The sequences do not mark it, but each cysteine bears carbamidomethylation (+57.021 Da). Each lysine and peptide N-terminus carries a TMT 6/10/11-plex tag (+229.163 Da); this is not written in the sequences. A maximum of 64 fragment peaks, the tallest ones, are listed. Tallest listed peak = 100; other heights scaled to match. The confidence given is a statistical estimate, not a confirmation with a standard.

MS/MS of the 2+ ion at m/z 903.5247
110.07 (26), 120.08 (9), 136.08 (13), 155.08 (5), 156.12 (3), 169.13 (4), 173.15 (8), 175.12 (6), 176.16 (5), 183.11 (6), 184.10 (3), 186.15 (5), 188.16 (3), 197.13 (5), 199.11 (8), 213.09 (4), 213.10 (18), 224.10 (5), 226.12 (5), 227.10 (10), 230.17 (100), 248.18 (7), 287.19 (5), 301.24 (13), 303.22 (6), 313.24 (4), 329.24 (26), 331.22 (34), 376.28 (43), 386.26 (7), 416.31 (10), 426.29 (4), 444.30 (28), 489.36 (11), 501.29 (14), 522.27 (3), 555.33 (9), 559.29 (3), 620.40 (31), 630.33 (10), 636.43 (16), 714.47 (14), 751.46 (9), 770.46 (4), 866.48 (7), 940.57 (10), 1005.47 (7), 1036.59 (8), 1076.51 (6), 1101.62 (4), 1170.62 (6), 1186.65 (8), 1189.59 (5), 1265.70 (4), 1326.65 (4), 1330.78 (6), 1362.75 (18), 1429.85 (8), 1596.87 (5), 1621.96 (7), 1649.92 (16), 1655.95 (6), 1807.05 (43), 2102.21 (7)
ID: VGDVGVTITDPFK
Chance of being right: 35%
Precursor neutral mass: 1805.035 Da
Fragment assignments: 376.28 is y_1 | 620.40 is y_3 | 329.24 is b_1 | 386.26 is b_2 | 501.29 is b_3 | 1186.65 is b_10 | 1265.70 is b_11-H2O | 301.24 is a_1 | 120.08 is imm F | 230.17 is intact tag

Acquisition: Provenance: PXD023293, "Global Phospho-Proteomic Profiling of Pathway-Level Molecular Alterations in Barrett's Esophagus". Derived from Homo sapiens. Sample details: material: esophageal biopsy; multiplexed: Barrett's esophagus, paired adjacent normal and non-Barrett's control biopsies. Protease: trypsin. Analysis was carried out on Q Exactive HF-X. Multiply charged fragments may be listed at their singly charged m/z, since the data were charge-deconvoluted.